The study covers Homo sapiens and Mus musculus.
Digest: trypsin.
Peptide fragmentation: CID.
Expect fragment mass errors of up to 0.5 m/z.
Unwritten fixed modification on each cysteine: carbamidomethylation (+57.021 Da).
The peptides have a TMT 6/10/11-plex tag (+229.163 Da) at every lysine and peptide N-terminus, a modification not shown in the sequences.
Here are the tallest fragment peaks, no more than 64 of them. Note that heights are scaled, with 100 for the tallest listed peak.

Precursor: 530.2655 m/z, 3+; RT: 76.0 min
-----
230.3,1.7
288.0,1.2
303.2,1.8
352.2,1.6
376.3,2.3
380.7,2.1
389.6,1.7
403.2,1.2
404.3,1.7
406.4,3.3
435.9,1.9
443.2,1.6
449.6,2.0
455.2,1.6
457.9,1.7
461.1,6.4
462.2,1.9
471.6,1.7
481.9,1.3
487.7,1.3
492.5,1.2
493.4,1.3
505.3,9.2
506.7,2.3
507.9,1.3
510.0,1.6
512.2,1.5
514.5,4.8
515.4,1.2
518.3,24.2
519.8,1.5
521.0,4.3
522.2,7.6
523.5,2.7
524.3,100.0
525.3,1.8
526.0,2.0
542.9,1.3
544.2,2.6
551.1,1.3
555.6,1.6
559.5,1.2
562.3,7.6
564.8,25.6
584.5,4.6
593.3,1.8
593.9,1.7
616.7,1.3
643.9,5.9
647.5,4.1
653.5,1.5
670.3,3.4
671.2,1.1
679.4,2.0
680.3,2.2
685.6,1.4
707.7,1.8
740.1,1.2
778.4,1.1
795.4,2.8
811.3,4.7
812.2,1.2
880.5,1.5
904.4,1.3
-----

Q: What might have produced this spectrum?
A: FSEFASETGTAGR (prob. 99%)

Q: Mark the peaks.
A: y5 at 461.1, y6 at 562.3, b5 at 811.3, b6++ at 449.6, b7++ at 514.5, b8++ at 564.8, b10++ at 643.9, y6-H2O at 544.2, y8-H2O++ at 380.7, b7-H2O++ at 505.3, b11-H2O++ at 670.3, precursor-H2O+++ at 524.3, y5 M+1 at 462.2, b5 M+1 at 812.2

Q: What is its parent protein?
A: Spectrin beta chain (Sptbn4, Q8VIE5, Mus musculus), residues 1765 to 1777.